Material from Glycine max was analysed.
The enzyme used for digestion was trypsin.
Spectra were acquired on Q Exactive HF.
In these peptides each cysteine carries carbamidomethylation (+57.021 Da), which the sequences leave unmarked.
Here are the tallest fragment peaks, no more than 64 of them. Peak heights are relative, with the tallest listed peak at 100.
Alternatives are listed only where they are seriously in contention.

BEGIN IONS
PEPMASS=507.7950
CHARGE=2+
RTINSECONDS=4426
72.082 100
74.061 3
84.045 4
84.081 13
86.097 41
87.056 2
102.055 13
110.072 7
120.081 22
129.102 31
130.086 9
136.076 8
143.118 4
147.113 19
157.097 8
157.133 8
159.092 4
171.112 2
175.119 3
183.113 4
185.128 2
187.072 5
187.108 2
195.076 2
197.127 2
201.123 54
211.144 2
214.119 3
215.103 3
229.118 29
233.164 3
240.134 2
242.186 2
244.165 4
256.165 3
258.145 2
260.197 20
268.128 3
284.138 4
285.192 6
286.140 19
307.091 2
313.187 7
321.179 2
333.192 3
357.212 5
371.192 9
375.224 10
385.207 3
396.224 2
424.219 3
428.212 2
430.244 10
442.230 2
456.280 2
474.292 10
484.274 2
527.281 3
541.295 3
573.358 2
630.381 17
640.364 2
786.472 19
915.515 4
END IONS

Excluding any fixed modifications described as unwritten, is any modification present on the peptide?
No, there is none to report.

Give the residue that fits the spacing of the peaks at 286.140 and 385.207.
Measured gap 99.067 versus residue mass 99.068: a match to valine (V).

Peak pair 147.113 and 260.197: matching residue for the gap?
A difference of 113.084 is observed; it matches leucine or isoleucine (L/I), residue mass 113.084.

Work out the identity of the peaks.
y1 147.113
y2 260.197
y3 375.224
y4 474.292
y5 573.358
y6 630.381
y8 786.472
y9 915.515
b2 229.118
b3 286.140
b4 385.207
b5 442.230
b6 541.295
b7 640.364
y1-18 129.102
y1-17 130.086
y2-18 242.186
y3-18 357.212
y4-18 456.280
b3-18 268.128
b5-18 424.219
a2 201.123
a3 258.145
internal GV 157.097
internal EG 187.072
internal VD-28 187.108
internal GVG 214.119
internal VD 215.103
internal VGV 256.165
internal GVGV 313.187
internal GVVD 371.192
V immonium 72.082
E-18 immonium 84.045
K-17 immonium 84.081
L/I immonium 86.097
E immonium 102.055

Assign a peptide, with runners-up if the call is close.
VEGVGVVDIK, near certain, 99%

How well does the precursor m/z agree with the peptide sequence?
Theoretical m/z 507.7951; mass error -0.3 ppm.

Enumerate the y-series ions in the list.
y1, y2, y3, y4, y5, y6, y8 and y9.

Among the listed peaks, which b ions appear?
b2, b3, b4, b5, b6 and b7.

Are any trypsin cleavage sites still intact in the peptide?
None were missed.